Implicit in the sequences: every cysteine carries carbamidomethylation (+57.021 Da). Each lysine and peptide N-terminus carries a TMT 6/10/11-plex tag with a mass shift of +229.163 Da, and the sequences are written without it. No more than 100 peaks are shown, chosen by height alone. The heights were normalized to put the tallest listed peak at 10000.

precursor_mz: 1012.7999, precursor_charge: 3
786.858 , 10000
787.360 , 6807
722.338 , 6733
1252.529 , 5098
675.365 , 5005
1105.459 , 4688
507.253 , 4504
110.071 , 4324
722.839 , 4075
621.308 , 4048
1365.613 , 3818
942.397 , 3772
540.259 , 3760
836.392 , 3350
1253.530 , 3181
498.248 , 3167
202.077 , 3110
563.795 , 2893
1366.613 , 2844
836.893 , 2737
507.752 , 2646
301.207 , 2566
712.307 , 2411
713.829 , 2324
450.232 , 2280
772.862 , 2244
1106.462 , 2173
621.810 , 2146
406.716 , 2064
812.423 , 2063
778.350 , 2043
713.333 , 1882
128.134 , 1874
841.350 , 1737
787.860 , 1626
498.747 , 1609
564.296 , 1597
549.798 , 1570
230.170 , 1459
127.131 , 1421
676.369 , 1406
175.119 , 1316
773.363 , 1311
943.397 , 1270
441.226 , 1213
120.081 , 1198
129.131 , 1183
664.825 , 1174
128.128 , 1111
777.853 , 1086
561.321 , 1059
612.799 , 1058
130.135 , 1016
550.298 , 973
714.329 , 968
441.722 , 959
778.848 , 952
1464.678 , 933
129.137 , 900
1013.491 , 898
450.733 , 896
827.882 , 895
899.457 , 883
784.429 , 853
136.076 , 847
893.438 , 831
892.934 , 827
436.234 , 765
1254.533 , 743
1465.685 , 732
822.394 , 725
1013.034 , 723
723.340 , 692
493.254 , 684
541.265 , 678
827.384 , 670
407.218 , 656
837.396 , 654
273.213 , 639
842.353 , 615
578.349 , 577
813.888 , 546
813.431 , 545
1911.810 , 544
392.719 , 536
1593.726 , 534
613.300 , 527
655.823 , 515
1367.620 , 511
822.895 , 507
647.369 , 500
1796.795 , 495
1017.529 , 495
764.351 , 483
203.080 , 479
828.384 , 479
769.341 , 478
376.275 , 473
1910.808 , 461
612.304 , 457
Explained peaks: 175.119 -> y1, 540.259 -> y4, 712.307 -> y6, 841.350 -> y7, 942.397 -> y8, 1105.459 -> y9, 1252.529 -> y10, 1365.613 -> y11, 1464.678 -> y12, 1593.726 -> y13, 1910.808 -> y16, 301.207 -> b1, 561.321 -> b3, 675.365 -> b4, 812.423 -> b5, 406.716 -> b5++, 899.457 -> b6, 450.232 -> b6++, 507.253 -> b7++, 563.795 -> b8++, 621.308 -> b9++, 664.825 -> b10++, 722.338 -> b11++, 786.858 -> b12++, 836.392 -> b13++, 892.934 -> b14++, 441.226 -> b6-H2O++, 441.722 -> b6-NH3++, 498.248 -> b7-H2O++, 612.304 -> b9-H2O++, 612.799 -> b9-NH3++, 655.823 -> b10-H2O++, 713.333 -> b11-H2O++, 713.829 -> b11-NH3++, 777.853 -> b12-H2O++, 778.350 -> b12-NH3++, 827.384 -> b13-H2O++, 827.882 -> b13-NH3++, 273.213 -> a1, 647.369 -> a4, 784.429 -> a5, 110.071 -> imm. H, 120.081 -> imm. F, 136.076 -> imm. Y, 230.170 -> cleaved tag, 127.131 -> reporter, 128.128 -> reporter, 128.134 -> reporter, 129.131 -> reporter, 129.137 -> reporter, 130.135 -> reporter, 407.218 -> b5++ M+1, 450.733 -> b6++ M+1, 498.747 -> b7-H2O++ M+1, 507.752 -> b7++ M+1, 541.265 -> y4 M+1, 564.296 -> b8++ M+1, 613.300 -> b9-NH3++ M+1, 621.810 -> b9++ M+1, 676.369 -> b4 M+1, 714.329 -> b11-NH3++ M+1, 722.839 -> b11++ M+1, 723.340 -> b11++ M+2, 778.848 -> b12-NH3++ M+1, 787.360 -> b12++ M+1, 787.860 -> b12++ M+2, 813.431 -> b5 M+1, 828.384 -> b13-NH3++ M+1, 836.893 -> b13++ M+1, 837.396 -> b13++ M+2, 842.353 -> y7 M+1, 893.438 -> b14++ M+1, 943.397 -> y8 M+1, 1106.462 -> y9 M+1, 1253.530 -> y10 M+1, 1254.533 -> y10 M+2, 1366.613 -> y11 M+1, 1367.620 -> y11 M+2, 1465.685 -> y12 M+1, 1911.810 -> y16 M+1
Ranking:
  APYNHSNIDSDEVLFYTEGDFMSR | secure
PTMs: only the fixed ones
Formula: C131[13C]4H195N32[15N]O45S
Matched intensity: 90%
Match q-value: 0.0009
Precursor neutral mass: 3035.378 Da
Stretches of unproven order: P2-Y3, G19-D20, F21-S23

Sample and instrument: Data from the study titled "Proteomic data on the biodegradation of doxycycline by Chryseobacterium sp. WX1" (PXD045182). Species sampled: Chryseobacterium sp. P567. Recorded for this sample: strain: WX1; material: cells; time: 24 h; medium: doxycycline degradation medium. The proteins had been digested by trypsin. MS2 spectra: HCD, acquired on Orbitrap Exploris 480.